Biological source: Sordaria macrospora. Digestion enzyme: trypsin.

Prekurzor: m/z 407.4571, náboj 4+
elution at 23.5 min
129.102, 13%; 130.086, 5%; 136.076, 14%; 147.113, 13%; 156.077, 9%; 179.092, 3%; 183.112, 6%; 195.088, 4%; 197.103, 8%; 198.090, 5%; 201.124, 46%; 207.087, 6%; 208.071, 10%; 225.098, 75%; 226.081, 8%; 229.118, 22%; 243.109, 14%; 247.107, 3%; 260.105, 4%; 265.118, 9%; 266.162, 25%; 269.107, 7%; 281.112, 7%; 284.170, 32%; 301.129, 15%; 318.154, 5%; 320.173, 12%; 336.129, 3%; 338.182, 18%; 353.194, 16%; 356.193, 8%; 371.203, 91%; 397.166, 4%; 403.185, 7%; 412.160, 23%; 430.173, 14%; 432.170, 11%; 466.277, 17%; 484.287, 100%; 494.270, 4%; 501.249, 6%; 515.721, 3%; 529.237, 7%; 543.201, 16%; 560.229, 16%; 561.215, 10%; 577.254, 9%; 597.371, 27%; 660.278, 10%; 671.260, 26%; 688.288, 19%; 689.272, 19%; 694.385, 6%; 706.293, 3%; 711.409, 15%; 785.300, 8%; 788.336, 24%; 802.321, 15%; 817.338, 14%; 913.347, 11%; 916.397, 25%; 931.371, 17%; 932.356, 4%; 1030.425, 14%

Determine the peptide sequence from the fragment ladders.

The precursor at m/z 407.4571 with charge 4+ has a neutral mass of 1625.799 Da.

Stepping through the y ions from the C-terminus, beginning from water plus a proton (19.018):
y1 147.113: +128.095 = K
y2 284.170: +137.057 = H
y3 371.203: +87.033 = S
y4 484.287: +113.084 = L/I
y5 597.371: +113.084 = L/I
y6 711.409: +114.038 = N
Last y ion to whole peptide (MH+): 915.40 = an open gap

b ladder, read from the N-terminal end, beginning with a proton (1.007):
b2 229.118: +228.111 = a gap, perhaps D + L/I, or E + V, or M + P
b4 529.237: +300.119 = a gap, perhaps H + Y, or N + W
b5 660.278: +131.041 = M
b6 788.336: +128.058 = Q
b7 916.397: +128.061 = Q
b8 1030.425: +114.028 = N

Sequence with mass gaps: [228.111 Da][300.119 Da]MQQNLLSHK. L stands for leucine or isoleucine, which have the same mass.

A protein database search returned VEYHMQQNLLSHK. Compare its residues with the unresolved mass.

228.111 Da is VE, whose residues add up to 228.111.
300.119 Da is YH, whose residues add up to 300.122.
Peptide mass: 1625.798 Da (calculated).

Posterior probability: 0.99
Explained peaks: 147.113 (y(1)) | 284.170 (y(2)) | 371.203 (y(3)) | 484.287 (y(4)) | 597.371 (y(5)) | 711.409 (y(6)) | 229.118 (b(2)) | 529.237 (b(4)) | 660.278 (b(5)) | 788.336 (b(6)) | 916.397 (b(7)) | 1030.425 (b(8)) | 515.721 (b(8)²⁺) | 129.102 (y(1)-H2O) | 130.086 (y(1)-NH3) | 266.162 (y(2)-H2O) | 353.194 (y(3)-H2O) | 466.277 (y(4)-H2O) | 694.385 (y(6)-NH3) | 201.124 (a(2)) | 197.103 (SH-CO internal) | 207.087 (SH-H2O internal) | 225.098 (SH internal) | 243.109 (QN internal) | 260.105 (MQ internal) | 269.107 (HM internal) | 301.129 (YH internal) | 320.173 (LSH-H2O internal) | 338.182 (LSH internal) | 356.193 (QNL internal) | 397.166 (HMQ internal) | 412.160 (EYH-H2O internal) | 430.173 (EYH internal) | 432.170 (YHM internal) | 560.229 (YHMQ internal) | 561.215 (EYHM internal) | 136.076 (imm(Y))